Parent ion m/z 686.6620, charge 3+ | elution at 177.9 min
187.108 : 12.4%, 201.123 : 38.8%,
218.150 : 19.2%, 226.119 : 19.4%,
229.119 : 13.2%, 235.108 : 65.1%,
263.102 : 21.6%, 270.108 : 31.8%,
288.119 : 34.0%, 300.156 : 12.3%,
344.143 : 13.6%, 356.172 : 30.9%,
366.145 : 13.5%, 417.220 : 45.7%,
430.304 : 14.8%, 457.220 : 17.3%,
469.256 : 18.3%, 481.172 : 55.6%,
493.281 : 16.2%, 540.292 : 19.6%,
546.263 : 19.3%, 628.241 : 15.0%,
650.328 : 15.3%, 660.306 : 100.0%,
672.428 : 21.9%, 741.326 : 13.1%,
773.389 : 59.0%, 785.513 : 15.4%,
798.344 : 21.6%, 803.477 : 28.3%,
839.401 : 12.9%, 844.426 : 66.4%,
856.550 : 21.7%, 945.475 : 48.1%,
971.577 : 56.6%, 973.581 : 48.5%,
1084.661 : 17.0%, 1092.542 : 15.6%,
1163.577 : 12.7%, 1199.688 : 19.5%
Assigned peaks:
417.220  y4
546.263  y5
660.306  y6
773.389  y7
844.426  y8
945.475  y9
1092.542  y10
1163.577  y11
263.102  b2
481.172  b3
628.241  b4
741.326  b5
798.344  b6
650.328  y13-H2O++
235.108  a2
226.119  GPA internal
366.145  FW[Dioxidation] internal
Ranked matches:
#1 DFW[Dioxidation]FIGPAFTALNEGGQR - 90%
Formula: C95H132N24O28
Theoretical neutral mass: 2056.9643 Da
Mass error: -0.1 ppm
Intensity explained: 53%
Bond coverage: 13 of 17
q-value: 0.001
Source protein: Bacteriochlorophyll a protein (fmoA, Q46393)
Position in protein: 182-199
Taxon: Chlorobaculum tepidum
Measured neutral mass: 2056.964 Da
Residues the ladder does not order: D1-F2, G15-R18

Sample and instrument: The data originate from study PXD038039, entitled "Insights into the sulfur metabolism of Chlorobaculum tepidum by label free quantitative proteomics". The sample under study is from Chlorobaculum tepidum TLS. The sample: material: whole cell lysate; time: 40 hours post incubation. The digestion used trypsin. Fragmentation method: HCD.